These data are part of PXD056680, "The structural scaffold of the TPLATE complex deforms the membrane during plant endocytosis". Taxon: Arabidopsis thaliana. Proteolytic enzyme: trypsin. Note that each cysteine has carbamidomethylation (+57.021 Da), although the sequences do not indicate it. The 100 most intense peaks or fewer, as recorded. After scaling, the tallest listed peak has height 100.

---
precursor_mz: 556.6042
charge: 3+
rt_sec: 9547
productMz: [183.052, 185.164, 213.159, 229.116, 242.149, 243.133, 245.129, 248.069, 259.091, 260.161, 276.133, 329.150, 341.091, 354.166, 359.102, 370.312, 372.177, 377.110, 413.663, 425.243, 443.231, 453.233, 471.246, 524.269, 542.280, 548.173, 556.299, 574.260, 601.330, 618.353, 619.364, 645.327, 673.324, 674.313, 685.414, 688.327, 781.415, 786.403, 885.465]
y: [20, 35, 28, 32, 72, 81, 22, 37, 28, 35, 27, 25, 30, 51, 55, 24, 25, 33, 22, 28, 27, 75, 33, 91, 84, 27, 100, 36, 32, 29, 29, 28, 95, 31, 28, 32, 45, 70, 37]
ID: EELVAMLVESCFQL
Confidence: 0.99
Other candidates: none found
Monoisotopic mass: 1666.7946 Da
Matched intensity: 64%
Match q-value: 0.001
Residues the ladder does not order: E9-F12, Q13-L14
Fragment annotation: int. LV-CO 185.164 | int. LV 213.159 | int. VE 229.116 | y(2)-H2O 242.149 | y(2)-NH3 243.133 | int. SC 248.069 | b(2) 259.091 | y(2) 260.161 | int. FQ 276.133 | b(3)-H2O 354.166 | int. ESC-H2O 359.102 | b(3) 372.177 | int. ESC 377.110 | b(4)-H2O 453.233 | b(4) 471.246 | b(5)-H2O 524.269 | b(5) 542.280 | a(6) 645.327 | b(6) 673.324 | b(7) 786.403 | b(8) 885.465